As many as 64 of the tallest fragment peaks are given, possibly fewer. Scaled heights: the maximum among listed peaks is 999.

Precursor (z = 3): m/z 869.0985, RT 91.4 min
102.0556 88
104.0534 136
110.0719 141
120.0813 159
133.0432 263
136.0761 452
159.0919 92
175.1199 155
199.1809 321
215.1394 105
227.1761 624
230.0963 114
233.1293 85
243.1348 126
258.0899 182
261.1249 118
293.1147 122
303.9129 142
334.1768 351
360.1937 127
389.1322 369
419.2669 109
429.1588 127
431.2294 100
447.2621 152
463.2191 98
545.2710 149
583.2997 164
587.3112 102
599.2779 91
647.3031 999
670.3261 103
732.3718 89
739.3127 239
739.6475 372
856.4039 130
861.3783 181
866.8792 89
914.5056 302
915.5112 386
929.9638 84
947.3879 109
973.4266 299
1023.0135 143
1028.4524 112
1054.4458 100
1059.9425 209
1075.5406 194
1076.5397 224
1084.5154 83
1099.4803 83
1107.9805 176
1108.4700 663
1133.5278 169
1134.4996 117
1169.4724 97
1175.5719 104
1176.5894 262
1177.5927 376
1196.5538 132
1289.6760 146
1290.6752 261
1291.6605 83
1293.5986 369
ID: LLLPYVANPDTDPPAGDWSPHSSR
Est. probability: 90%
Other possibilities: none
Modifications: none; Molecular formula: C117H173N31O37; Share of listed intensity explained: 40%; Source protein: 2-5A-dependent ribonuclease (Rnasel, Q05921); Taxon: Mus musculus; Observed mass: 2604.274 Da; Residues whose order the peaks leave open: P4-N8, P9-D12, G16-D17, P20-S23
Matched peaks:
110.0719	imm. H
136.0761	imm. Y
159.0919	imm. W
175.1199	y1
199.1809	a2
227.1761	b2
334.1768	internal-YVA
360.1937	internal-PYV
429.1588	internal-PDTD
431.2294	internal-PYVA
545.2710	internal-PYVAN
583.2997	y5
647.3031	y12^2
670.3261	y6
856.4039	y7
861.3783	y16^2
1028.4524	y9
1099.4803	y10
1133.5278	y21^2
1196.5538	y11
1293.5986	y12

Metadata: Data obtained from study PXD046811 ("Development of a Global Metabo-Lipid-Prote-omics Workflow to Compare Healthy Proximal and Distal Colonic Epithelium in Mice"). The sample was prepared from Mus musculus. Conditions of this sample: genotype: wild type; health: healthy. Cleavage enzyme: trypsin. Recorded with HCD fragmentation (instrument: Q Exactive HF-X).